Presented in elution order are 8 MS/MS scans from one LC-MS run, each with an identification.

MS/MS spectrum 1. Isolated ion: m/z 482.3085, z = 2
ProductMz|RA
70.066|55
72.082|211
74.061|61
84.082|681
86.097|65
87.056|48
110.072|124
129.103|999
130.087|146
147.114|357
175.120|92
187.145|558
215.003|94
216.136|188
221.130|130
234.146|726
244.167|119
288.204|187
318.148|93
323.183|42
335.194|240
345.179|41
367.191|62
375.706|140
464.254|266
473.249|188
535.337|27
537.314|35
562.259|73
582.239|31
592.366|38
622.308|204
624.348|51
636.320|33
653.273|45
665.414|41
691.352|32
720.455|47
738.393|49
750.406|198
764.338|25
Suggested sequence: KGIVHGKPK
Certainty: 99%
Assignments: 147.114 is y1 | 244.167 is y2 | 665.414 is y6 | 535.337 is b5 | 592.366 is b6 | 720.455 is b7 | 129.103 is y1-H2O | 130.087 is y1-NH3 | 70.066 is immonium P | 72.082 is immonium V | 84.082 is immonium K-NH3 | 86.097 is immonium L/I | 110.072 is immonium H

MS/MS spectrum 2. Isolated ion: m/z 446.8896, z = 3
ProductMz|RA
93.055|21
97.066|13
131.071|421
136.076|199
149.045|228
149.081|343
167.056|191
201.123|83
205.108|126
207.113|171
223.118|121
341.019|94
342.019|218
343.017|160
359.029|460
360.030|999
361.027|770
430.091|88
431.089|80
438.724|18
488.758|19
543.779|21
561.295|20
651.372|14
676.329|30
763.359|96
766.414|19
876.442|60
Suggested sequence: AYEVLSDEEKR
Certainty: 90%
Assignments: 561.295 is y4 | 676.329 is y5 | 763.359 is y6 | 876.442 is y7 | 438.724 is y7 2+ | 543.779 is y9-H2O 2+ | 207.113 is a2 | 136.076 is immonium Y

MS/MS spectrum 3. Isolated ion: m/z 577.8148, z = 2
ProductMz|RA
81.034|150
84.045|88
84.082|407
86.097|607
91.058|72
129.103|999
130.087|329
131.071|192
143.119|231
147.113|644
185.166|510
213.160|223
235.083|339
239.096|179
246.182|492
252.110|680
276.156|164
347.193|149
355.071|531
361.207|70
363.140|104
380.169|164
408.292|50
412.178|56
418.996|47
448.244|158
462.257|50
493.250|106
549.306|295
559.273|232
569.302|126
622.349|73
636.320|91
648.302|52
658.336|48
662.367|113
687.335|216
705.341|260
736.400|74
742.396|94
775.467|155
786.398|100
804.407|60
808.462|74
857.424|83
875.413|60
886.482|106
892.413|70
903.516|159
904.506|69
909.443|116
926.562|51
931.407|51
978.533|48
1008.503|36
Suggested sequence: NHQLSLTDVK
Certainty: 99%
Assignments: 147.113 is y1 | 246.182 is y2 | 361.207 is y3 | 462.257 is y4 | 662.367 is y6 | 775.467 is y7 | 903.516 is y8 | 252.110 is b2 | 380.169 is b3 | 493.250 is b4 | 347.193 is b6 2+ | 909.443 is b8 | 1008.503 is b9 | 129.103 is y1-H2O | 130.087 is y1-NH3 | 886.482 is y8-NH3 | 235.083 is b2-NH3 | 363.140 is b3-NH3 | 892.413 is b8-NH3 | 569.302 is precursor-NH3 2+ | 84.045 is immonium Q-NH3 | 84.082 is immonium K-NH3 | 86.097 is immonium L/I

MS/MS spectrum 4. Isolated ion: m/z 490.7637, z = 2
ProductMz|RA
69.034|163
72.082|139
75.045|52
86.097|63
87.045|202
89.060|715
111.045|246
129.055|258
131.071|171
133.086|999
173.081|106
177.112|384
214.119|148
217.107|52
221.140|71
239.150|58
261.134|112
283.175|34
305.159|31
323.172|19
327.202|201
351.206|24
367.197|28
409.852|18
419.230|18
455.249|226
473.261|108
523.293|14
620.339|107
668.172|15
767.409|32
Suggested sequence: VNFPTAFGK
Certainty: 90%
Assignments: 351.206 is y3 | 523.293 is y5 | 620.339 is y6 | 767.409 is y7 | 214.119 is b2 | 72.082 is immonium V

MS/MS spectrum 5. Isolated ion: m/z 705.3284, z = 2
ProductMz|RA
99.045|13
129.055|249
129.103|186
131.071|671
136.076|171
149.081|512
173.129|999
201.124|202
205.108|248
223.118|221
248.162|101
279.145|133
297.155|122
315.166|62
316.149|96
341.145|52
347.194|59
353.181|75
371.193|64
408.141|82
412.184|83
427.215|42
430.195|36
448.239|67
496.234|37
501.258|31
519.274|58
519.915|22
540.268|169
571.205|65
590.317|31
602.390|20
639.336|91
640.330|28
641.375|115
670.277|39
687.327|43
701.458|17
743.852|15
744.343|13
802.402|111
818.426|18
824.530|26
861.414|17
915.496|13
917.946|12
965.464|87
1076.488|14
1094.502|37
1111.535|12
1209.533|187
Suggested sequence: SIDEYYVYETK
Certainty: 99%
Assignments: 248.162 is y2 | 540.268 is y4 | 639.336 is y5 | 802.402 is y6 | 965.464 is y7 | 1094.502 is y8 | 1209.533 is y9 | 201.124 is b2 | 316.149 is b3 | 129.103 is y1-H2O | 1076.488 is y8-H2O | 173.129 is a2 | 408.141 is internal DEY | 571.205 is internal DEYY | 136.076 is immonium Y

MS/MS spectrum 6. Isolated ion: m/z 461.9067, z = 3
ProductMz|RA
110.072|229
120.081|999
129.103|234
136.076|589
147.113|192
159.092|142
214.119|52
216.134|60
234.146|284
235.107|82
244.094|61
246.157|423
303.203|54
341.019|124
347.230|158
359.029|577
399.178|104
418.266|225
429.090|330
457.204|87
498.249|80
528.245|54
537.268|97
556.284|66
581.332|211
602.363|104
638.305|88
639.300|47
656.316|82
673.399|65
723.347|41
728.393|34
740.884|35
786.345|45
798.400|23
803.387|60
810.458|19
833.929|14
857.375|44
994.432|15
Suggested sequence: NFHVSAFYALSK
Certainty: 99%
Assignments: 147.113 is y1 | 234.146 is y2 | 347.230 is y3 | 418.266 is y4 | 581.332 is y5 | 728.393 is y6 | 399.178 is b3 | 498.249 is b4 | 656.316 is b6 | 803.387 is b7 | 129.103 is y1-H2O | 216.134 is y2-H2O | 638.305 is b6-H2O | 235.107 is internal YA | 110.072 is immonium H | 120.081 is immonium F | 136.076 is immonium Y
Probably mixed in: NVQDAIADAEQRGEHALKDAR (5+, m/z 462.23): 214.119 is b2 | 246.157 is y2 | 457.204 is b4 | 528.245 is b5 | 602.363 is y5 | 673.399 is y6 | 810.458 is y7

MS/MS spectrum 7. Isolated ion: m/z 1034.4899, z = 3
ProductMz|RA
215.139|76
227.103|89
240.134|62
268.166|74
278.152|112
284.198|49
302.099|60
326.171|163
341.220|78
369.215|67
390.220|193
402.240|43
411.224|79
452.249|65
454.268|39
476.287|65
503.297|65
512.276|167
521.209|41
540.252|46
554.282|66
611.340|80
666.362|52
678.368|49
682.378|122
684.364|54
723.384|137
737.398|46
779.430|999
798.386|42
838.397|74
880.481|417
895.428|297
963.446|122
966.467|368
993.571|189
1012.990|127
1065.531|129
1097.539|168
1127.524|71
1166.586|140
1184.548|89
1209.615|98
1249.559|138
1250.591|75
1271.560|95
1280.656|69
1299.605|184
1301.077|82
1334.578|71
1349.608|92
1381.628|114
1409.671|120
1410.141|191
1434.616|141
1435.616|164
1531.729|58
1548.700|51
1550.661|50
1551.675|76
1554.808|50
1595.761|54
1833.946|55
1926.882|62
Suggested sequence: GILGYTEDEVVSQDFVHDNRSSIFDMK
Certainty: 90%
Assignments: 278.152 is y2 | 540.252 is y4 | 1097.539 is y9 | 1349.608 is y11 | 1595.761 is y13 | 798.386 is y13 2+ | 963.446 is y16 2+ | 1012.990 is y17 2+ | 1184.548 is y20 2+ | 1299.605 is y22 2+ | 284.198 is b3 | 341.220 is b4 | 966.467 is y8-NH3

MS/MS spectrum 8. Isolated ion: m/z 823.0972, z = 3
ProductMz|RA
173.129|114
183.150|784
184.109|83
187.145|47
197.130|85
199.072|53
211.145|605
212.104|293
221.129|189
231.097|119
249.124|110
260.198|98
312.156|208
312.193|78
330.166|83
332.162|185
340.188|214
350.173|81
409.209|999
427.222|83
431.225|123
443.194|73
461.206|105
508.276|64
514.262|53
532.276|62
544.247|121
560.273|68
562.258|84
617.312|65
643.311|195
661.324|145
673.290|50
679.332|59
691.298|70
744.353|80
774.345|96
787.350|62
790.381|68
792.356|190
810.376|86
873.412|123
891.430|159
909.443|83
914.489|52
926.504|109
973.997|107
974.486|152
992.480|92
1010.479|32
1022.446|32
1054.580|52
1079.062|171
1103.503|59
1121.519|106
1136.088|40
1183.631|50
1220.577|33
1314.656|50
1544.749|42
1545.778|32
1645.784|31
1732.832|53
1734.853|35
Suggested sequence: VPNPLTISTTEMEKFYENILK
Certainty: 90%
Assignments: 260.198 is y2 | 187.145 is y3 2+ | 926.504 is y7 | 1054.580 is y8 | 1183.631 is y9 | 1314.656 is y10 | 1544.749 is y12 | 1645.784 is y13 | 1732.832 is y14 | 973.997 is y16 2+ | 1079.062 is y18 2+ | 1136.088 is y19 2+ | 197.130 is b2

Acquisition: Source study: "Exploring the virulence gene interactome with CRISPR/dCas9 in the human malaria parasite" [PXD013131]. The sample material stems from Plasmodium falciparum 3D7. The study identifies proteins associated with var virulence gene regulatory elements in Plasmodium falciparum by targeting a tagged, catalytically inactive Cas9 to var promoters or introns, cross-linking, and immunoprecipitating chromatin for label-free proteomics. A non-targeted dCas9 strain served as background control, with replicate immunoprecipitations per strain. The sample: strain: 3D7. Cleaved with trypsin. Tandem mass spectra were obtained on Q Exactive HF-X by means of HCD fragmentation.